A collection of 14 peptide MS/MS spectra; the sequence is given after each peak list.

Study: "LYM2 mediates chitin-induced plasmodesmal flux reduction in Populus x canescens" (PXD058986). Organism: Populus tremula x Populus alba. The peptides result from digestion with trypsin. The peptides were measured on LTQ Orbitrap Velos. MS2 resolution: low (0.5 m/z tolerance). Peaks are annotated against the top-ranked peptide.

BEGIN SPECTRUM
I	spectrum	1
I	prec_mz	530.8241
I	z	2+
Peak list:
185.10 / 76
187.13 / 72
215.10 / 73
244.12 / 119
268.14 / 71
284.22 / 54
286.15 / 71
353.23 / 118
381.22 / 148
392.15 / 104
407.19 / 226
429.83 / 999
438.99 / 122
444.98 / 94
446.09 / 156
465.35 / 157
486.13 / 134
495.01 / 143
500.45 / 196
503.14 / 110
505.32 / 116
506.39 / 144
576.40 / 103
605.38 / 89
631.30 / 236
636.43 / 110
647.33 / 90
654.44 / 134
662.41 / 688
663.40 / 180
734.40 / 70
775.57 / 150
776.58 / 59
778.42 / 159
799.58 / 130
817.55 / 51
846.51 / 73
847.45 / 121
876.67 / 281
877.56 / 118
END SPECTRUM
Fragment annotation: b2 185.10, y2 244.12, b3-H2O 268.14, b3 286.15, b4-H2O 381.22, y3 407.19, y8-H2O²⁺ 429.83, y8²⁺ 438.99, y4 506.39, y5 605.38, b7-H2O 636.43, b7 654.44, y6 662.41, y6 M+1 663.40, y7 775.57, y7 M+1 776.58, b8-H2O 799.58, b8 817.55, y8 876.67, y8 M+1 877.56
First choice: LATLGVVYPK
Certainty: 99%
PTMs: none
Error: +0.8 ppm
Intensity explained: 63%

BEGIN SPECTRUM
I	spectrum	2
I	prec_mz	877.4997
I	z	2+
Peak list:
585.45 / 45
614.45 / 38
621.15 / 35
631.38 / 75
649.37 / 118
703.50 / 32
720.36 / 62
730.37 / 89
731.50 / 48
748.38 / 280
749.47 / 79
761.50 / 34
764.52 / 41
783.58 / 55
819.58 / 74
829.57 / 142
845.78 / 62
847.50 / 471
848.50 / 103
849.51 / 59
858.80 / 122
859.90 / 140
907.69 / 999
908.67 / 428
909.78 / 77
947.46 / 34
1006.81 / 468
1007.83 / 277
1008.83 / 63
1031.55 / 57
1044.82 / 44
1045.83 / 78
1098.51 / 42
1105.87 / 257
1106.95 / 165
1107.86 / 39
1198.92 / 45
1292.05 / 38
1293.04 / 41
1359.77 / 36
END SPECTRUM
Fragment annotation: y6 614.45, b5-H2O 631.38, b5 649.37, b6-H2O 730.37, b6-H2O M+1 731.50, b6 748.38, b6 M+1 749.47, b7-H2O 829.57, b7 847.50, b7 M+1 848.50, y9 907.69, y9 M+1 908.67, y10 1006.81, y10 M+1 1007.83, y11 1105.87, y11 M+1 1106.95
First choice: VTDM[Oxidation]WVVPPVVLALAK
Certainty: 90%
PTMs: oxidation on M4
Error: +0.0 ppm
Intensity explained: 75%

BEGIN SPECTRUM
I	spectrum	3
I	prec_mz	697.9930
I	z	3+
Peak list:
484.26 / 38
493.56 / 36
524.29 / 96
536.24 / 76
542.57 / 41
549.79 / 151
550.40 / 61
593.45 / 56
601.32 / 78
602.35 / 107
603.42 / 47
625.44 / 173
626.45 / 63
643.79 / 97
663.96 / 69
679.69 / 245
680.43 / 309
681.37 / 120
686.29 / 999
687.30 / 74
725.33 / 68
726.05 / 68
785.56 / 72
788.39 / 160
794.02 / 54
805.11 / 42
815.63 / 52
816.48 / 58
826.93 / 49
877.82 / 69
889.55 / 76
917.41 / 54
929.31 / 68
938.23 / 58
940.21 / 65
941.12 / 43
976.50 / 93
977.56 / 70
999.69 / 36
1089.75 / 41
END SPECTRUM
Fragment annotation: y4 524.29, b11-H2O²⁺ 549.79, b6 601.32, b12²⁺ 602.35, y5 625.44, y5 M+1 626.45, b13-H2O²⁺ 643.79, y6 788.39, y7 889.55, y8 976.50, y8 M+1 977.56
First choice: AQAC[Carbamidomethyl]GIDVSTISTYTDSFR
Certainty: 90%
PTMs: carbamidomethylation on C4
Error: -0.3 ppm
Intensity explained: 28%

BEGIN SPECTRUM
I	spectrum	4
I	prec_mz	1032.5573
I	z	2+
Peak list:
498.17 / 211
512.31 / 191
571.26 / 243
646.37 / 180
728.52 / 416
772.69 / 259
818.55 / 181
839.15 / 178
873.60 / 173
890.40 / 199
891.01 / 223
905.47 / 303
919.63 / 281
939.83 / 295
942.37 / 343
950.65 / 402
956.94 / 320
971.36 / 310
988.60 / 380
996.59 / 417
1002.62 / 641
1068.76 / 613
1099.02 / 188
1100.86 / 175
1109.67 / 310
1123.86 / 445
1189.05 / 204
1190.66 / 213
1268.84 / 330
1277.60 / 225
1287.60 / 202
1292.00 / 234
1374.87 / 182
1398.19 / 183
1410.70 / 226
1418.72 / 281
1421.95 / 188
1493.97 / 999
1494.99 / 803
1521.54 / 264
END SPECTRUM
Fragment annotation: b6 571.26, y6 728.52, b10 996.59, y9 1068.76, b11 1109.67, y11 1268.84, y13 1493.97, y13 M+1 1494.99
First choice: GQQADAPQEALQVLDIVLR
Certainty: 90%
PTMs: none
Error: -0.5 ppm
Intensity explained: 33%

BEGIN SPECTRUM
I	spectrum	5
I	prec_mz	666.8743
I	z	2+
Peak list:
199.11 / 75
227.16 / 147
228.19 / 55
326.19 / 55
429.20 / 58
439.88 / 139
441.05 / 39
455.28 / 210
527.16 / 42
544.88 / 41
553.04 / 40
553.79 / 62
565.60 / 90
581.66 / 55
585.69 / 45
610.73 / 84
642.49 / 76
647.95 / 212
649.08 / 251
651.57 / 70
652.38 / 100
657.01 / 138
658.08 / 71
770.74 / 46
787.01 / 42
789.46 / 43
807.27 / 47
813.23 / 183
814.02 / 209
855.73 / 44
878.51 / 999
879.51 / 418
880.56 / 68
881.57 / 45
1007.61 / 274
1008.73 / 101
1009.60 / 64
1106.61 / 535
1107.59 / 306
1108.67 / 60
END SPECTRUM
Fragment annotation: a2 199.11, b2 227.16, b3 326.19, y8²⁺ 439.88, b4 455.28, y10-H2O²⁺ 544.88, y10²⁺ 553.79, y11²⁺ 610.73, y6 652.38, y8 878.51, y8 M+1 879.51, b8 881.57, y9 1007.61, y9 M+1 1008.73, y10 1106.61, y10 M+1 1107.59
First choice: ILVEPESLSFAK
Certainty: 99%
PTMs: none
Error: +0.3 ppm
Intensity explained: 64%

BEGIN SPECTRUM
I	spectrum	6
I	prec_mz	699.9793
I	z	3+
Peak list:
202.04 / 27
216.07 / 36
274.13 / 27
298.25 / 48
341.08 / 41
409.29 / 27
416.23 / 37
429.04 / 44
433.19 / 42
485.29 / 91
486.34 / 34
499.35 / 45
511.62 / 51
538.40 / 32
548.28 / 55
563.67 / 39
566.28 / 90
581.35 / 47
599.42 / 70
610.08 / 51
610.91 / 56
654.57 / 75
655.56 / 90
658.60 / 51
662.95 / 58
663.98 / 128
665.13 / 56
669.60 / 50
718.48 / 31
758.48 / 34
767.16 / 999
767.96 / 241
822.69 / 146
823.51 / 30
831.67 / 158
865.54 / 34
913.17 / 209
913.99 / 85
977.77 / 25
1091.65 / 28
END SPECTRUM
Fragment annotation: b3 274.13, y4 or b5 566.28, y10²⁺ 610.08, b6 662.95, y12²⁺ 718.48, y13²⁺ or b14²⁺ 767.16, y14-H2O²⁺ or y14-NH3²⁺ 822.69, y14²⁺ 831.67, y15²⁺ 913.17
First choice: SGEYEPSEKPEPDSDYIR
Certainty: 99%
PTMs: none
Error: -0.7 ppm
Intensity explained: 50%

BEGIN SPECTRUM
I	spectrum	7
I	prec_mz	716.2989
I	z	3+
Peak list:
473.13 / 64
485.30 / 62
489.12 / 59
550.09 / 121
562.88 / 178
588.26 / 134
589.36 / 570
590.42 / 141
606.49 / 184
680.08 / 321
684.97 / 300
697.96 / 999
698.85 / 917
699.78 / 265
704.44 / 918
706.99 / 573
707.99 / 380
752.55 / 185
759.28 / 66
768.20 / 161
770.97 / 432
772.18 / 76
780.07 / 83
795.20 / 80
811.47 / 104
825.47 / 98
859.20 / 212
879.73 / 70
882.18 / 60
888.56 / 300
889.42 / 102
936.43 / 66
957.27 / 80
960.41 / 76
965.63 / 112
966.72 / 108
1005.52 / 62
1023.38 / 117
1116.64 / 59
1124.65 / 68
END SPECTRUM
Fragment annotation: y11²⁺ 562.88, y6 589.36, y6 M+1 590.42, y12²⁺ 606.49, y7 752.55, y14²⁺ 768.20, b14-H2O²⁺ 770.97, b14²⁺ 780.07, y15²⁺ 811.47, y17²⁺ 888.56, b8 936.43, b9-H2O 1005.52, b9 1023.38, y11 1124.65
First choice: EQNPGSYC[Carbamidomethyl]SPSSTYPC[Carbamidomethyl]AGGK
Certainty: 90%
PTMs: carbamidomethylation on C8 and carbamidomethylation on C16
Error: +0.8 ppm
Intensity explained: 30%

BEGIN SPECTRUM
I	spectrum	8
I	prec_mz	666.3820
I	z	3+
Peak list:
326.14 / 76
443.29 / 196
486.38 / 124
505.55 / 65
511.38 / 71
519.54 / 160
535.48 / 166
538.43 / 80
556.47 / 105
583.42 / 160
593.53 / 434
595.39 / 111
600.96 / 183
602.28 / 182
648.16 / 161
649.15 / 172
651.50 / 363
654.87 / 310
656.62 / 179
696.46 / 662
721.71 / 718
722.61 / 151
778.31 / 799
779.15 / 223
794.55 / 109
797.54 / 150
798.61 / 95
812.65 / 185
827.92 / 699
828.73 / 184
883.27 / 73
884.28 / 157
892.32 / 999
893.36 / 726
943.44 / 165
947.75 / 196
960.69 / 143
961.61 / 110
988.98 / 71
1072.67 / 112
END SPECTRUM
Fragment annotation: b3-H2O 326.14, b4 443.29, y4 486.38, b9²⁺ 519.54, b5-H2O 538.43, b5 556.47, y10²⁺ 593.53, y15³⁺ 595.39, b10²⁺ 600.96, b11²⁺ 651.50, y6 696.46, y12²⁺ 721.71, y13²⁺ 778.31, b7-H2O 794.55, y7 797.54, y7 M+1 798.61, b7 812.65, y14²⁺ 827.92, y15-H2O²⁺ 883.27, y15²⁺ 892.32, y8 960.69, y8 M+1 961.61
First choice: LTEVLKQPQYTPLPIEK
Certainty: 99%
PTMs: none
Error: -0.2 ppm
Intensity explained: 66%

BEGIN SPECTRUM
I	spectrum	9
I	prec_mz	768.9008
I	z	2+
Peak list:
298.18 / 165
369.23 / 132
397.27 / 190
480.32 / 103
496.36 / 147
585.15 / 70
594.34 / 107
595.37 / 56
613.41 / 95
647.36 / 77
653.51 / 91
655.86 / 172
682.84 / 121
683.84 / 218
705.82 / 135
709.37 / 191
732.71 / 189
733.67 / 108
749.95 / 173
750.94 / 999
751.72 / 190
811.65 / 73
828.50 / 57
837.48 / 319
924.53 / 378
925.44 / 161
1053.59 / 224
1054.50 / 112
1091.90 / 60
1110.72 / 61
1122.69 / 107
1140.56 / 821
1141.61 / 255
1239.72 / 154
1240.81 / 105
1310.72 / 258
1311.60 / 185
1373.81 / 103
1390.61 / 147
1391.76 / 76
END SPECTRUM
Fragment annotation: b3 298.18, b4 397.27, y4 480.32, y5 594.34, b6 613.41, y12²⁺ 655.86, y6 709.37, b8-NH3 811.65, b8 828.50, y7 837.48, y8 924.53, y8 M+1 925.44, y9 1053.59, y9 M+1 1054.50, y10 1140.56, y10 M+1 1141.61, y11 1239.72, y11 M+1 1240.81, y12 1310.72, y12 M+1 1311.60, b13 1390.61, b13 M+1 1391.76
First choice: LIAVSESQDNSFVK
Certainty: 99%
PTMs: none
Error: +2.5 ppm
Intensity explained: 59%

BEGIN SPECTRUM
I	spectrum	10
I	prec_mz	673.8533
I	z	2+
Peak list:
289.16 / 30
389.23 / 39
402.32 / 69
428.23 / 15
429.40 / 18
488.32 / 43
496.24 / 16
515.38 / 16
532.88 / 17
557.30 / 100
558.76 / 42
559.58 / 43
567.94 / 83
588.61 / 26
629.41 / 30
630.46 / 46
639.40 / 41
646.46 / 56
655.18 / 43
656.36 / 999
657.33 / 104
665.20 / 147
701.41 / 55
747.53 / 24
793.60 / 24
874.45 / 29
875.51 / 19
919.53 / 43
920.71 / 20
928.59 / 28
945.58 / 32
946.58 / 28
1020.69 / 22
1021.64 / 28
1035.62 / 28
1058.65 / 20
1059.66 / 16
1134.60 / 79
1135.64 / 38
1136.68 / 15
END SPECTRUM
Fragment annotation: b4 515.38, p-H2O²⁺ 665.20
First choice: [Acetyl]-M[Oxidation]VIIVEDSLNR
Certainty: 90%
PTMs: acetylation on the N-terminus and oxidation on M1
Error: +0.7 ppm
Intensity explained: 6%

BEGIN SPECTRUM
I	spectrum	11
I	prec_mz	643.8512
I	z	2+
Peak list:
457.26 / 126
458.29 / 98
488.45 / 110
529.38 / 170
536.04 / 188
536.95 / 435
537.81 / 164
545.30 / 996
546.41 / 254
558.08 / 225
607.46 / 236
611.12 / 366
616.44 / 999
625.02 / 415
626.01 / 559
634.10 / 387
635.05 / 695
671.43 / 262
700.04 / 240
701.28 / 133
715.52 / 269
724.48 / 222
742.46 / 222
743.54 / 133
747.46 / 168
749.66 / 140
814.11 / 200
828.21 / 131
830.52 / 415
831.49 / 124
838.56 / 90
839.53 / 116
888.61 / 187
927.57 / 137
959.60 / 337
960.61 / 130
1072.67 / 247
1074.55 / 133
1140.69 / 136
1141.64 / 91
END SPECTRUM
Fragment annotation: b4 457.26, y4 488.45, y10²⁺ 536.95, y5 545.30, y5 M+1 546.41, y6 616.44, p-H2O²⁺ 635.05, b6 671.43, y7 715.52, b7-H2O 724.48, b7 742.46, b7 M+1 743.54, y8 830.52, y8 M+1 831.49, b9 927.57, y9 959.60, y9 M+1 960.61, y10 1072.67, b11 1140.69, b11 M+1 1141.64
First choice: ITIEDVAGQNVK
Certainty: 99%
PTMs: none
Error: +0.1 ppm
Intensity explained: 59%

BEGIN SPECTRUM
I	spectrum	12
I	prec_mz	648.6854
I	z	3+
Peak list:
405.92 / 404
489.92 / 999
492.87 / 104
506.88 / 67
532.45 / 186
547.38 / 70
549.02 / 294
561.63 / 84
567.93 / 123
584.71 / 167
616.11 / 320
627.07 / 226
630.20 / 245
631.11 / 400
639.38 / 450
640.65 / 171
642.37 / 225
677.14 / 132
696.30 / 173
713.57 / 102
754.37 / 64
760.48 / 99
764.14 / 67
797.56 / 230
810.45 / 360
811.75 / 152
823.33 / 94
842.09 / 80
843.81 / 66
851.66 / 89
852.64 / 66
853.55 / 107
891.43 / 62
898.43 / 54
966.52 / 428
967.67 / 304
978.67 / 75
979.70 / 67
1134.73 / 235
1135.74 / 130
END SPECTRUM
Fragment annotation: y7²⁺ 405.92, y9²⁺ 489.92, b9²⁺ 532.45, b10²⁺ 567.93, b11²⁺ 616.11, y5 642.37, y6 713.57, y7 810.45, y15-H2O²⁺ 851.66, b7 853.55, b8 966.52, b8 M+1 967.67, y9 978.67, b10 1134.73, b10 M+1 1135.74
First choice: [Gln->pyro-Glu]-QLIEKEEIPAPAPIEQR
Certainty: 90%
PTMs: cyclisation to pyroglutamate on the N-terminus
Error: -1.0 ppm
Intensity explained: 53%

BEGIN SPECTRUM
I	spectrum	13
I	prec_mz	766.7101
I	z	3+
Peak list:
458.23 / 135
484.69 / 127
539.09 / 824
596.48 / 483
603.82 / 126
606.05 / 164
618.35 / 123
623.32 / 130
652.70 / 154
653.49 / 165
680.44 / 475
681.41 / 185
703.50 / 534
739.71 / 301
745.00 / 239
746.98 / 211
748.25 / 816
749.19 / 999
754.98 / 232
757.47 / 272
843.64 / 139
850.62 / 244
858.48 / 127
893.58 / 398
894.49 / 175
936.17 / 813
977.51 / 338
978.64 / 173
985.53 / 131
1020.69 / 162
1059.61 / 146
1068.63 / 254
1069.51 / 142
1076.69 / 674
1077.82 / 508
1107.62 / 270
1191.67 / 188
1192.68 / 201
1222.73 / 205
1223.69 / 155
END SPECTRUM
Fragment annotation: y10²⁺ 539.09, y11²⁺ 596.48, b5 618.35, y5 623.32, y6 680.44, y6 M+1 681.41, y13²⁺ 703.50, y8 850.62, b7 893.58, b7 M+1 894.49, b8-NH3 977.51, b8-NH3 M+1 978.64, y10-NH3 1059.61, y10 or b19²⁺ 1076.69, b9 1107.62, y11 1191.67, b10 1222.73, b10 M+1 1223.69
First choice: EIDPYFQTLDPEGIGYLEAK
Certainty: 90%
PTMs: none
Error: -0.8 ppm
Intensity explained: 47%

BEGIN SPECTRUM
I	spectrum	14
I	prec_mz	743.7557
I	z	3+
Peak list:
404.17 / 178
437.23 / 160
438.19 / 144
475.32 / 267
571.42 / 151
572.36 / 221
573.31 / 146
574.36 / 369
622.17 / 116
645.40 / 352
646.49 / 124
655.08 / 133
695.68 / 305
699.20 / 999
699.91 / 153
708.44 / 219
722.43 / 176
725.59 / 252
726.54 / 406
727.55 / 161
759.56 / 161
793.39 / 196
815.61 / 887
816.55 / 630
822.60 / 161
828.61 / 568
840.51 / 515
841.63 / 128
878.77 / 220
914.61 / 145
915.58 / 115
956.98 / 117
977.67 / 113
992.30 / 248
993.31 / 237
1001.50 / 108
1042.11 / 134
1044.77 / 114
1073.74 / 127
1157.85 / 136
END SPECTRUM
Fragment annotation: y4 404.17, y5 475.32, y6 574.36, y14²⁺ 622.17, y7 645.40, y7 M+1 646.49, y15²⁺ 695.68, b15-H2O²⁺ 699.20, y9 815.61, b9-H2O 822.60, b18²⁺ 828.61, b9 840.51, b9 M+1 841.63, y10 914.61, y22-H2O²⁺ 992.30, y22²⁺ 1001.50, b23²⁺ 1042.11
First choice: VEAGSIVAIFGLGTVGLAVAEGAK
Certainty: 99%
PTMs: none
Error: +1.6 ppm
Intensity explained: 56%